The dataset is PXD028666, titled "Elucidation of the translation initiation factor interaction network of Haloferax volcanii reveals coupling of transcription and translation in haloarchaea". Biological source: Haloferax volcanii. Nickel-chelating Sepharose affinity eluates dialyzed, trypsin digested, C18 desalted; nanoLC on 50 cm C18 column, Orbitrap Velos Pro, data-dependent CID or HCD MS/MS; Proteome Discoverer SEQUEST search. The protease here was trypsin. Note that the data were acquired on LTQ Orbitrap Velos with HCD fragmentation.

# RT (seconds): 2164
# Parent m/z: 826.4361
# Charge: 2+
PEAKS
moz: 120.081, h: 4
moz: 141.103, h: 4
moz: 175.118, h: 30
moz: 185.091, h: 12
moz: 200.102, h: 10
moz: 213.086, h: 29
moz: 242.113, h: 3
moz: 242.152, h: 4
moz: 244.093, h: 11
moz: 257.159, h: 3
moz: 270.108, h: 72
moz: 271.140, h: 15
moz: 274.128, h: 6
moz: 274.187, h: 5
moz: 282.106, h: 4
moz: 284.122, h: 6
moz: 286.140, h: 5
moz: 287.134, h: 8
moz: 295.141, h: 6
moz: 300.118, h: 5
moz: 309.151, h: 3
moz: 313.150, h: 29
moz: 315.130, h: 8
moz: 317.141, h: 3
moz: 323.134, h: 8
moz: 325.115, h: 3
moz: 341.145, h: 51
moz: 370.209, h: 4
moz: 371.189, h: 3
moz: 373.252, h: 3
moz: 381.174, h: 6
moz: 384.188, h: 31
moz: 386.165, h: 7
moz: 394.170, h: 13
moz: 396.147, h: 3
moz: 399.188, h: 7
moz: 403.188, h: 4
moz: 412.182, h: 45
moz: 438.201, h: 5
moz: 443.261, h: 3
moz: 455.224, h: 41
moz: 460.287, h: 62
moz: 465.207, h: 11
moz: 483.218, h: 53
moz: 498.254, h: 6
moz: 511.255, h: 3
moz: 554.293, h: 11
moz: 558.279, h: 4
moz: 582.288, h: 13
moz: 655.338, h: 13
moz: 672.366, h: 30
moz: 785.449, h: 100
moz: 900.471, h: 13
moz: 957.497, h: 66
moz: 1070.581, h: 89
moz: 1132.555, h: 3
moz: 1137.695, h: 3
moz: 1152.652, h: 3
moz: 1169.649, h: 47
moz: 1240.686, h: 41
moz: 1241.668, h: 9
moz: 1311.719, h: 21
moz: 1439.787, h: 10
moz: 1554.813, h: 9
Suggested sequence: PDGAAAVLGDLPDSVVR
Confidence in the match: high
Competing matches: none close
Calculated mass: 1650.8577 Da; Error: -0.0 ppm; Share of listed intensity explained: 91%; Backbone bonds with an ion: 15 of 16; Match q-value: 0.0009; Neutral mass: 1650.858 Da; Peptide ends: one end was not made by the enzyme; Stretches of unproven order: P12-D13
Assignments: [(175.12, "y1"), (185.09, "a2"), (200.10, "internal-GAA"), (213.09, "b2"), (242.11, "a3"), (244.09, "internal-DGA"), (257.16, "y2-NH3"), (270.11, "b3"), (271.14, "internal-GAAA"), (274.19, "y2"), (282.11, "internal-PDS-H2O"), (286.14, "internal-LGD"), (300.12, "internal-PDS"), (313.15, "a4"), (315.13, "internal-DGAA"), (323.13, "b4-H2O"), (341.15, "b4"), (373.25, "y3"), (384.19, "a5"), (394.17, "b5-H2O"), (399.19, "internal-PDSV"), (412.18, "b5"), (443.26, "y4-NH3"), (455.22, "a6"), (460.29, "y4"), (465.21, "b6-H2O"), (483.22, "b6"), (498.25, "internal-PDSVV"), (554.29, "a7"), (582.29, "b7"), (655.34, "y6-NH3"), (672.37, "y6"), (785.45, "y7"), (900.47, "y8"), (957.50, "y9"), (1070.58, "y10"), (1169.65, "y11"), (1240.69, "y12"), (1311.72, "y13"), (1439.79, "y15"), (1554.81, "y16")]